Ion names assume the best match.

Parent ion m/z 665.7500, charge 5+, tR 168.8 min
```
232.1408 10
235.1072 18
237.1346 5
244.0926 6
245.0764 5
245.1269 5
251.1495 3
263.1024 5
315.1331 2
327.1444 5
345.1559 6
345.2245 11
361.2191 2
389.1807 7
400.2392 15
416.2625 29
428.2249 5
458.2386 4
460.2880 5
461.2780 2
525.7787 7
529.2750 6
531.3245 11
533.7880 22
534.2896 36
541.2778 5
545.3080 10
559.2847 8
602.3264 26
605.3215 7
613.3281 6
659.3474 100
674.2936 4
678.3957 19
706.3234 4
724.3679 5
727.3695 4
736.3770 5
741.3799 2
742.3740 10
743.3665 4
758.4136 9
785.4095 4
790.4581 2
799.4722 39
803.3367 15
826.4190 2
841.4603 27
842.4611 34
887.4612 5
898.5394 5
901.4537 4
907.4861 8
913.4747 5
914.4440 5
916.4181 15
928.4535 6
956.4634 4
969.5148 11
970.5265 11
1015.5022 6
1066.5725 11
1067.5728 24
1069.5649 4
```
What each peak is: 245.1269: y2-17; 361.2191: y3; 389.1807: internal PQY; 460.2880: y4; 529.2750: y13^3; 531.3245: y5; 533.7880: y9^2; 534.2896: y9^2 13C; 678.3957: y6; 841.4603: y7; 842.4611: y20^3; 969.5148: y8; 970.5265: y8 13C; 1066.5725: y9; 1067.5728: y9 13C
Match: SPEDLEKKRIC(+57.02)RIITRDFPQYFAVVSR selected as M+1
Confidence in the match: probable
Alternatives: none
PTMs: carbamidomethylation on C11
Chemical formula: C148H239N43O42S
Calculated monoisotopic mass: 3322.7609 Da
Explained intensity: 32%
Protein: Ankyrin-2 (ANK2, Q01484)
Position in protein: 1130-1156
Organism: Homo sapiens
Order not shown by the fragments: S1-K7, K8-I14, T15-F18, V25-R27

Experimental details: Species of origin: Homo sapiens. The experiment used HCD for fragmentation.